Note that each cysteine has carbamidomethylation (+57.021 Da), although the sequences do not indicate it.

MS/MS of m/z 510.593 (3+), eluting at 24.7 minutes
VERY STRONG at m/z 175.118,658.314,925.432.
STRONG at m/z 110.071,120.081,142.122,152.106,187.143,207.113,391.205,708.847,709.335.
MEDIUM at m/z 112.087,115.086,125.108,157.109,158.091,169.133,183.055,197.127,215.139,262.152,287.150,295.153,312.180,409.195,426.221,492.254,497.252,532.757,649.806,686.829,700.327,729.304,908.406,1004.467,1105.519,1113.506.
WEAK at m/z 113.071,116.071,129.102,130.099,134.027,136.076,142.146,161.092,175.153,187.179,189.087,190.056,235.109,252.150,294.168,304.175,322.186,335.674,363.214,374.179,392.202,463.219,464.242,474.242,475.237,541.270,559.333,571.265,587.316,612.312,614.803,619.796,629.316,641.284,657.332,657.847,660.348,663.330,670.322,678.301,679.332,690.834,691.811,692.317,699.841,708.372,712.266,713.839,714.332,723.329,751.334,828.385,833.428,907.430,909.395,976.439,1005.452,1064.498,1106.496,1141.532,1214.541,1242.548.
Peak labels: nothing assigned
Top candidate: not identified

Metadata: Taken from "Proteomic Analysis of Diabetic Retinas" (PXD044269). Taxon: Mus musculus. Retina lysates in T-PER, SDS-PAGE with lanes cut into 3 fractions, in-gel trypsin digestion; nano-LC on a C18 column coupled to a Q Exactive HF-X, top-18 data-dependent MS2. Enzyme used for proteolysis: trypsin. Fragment ions were generated by HCD.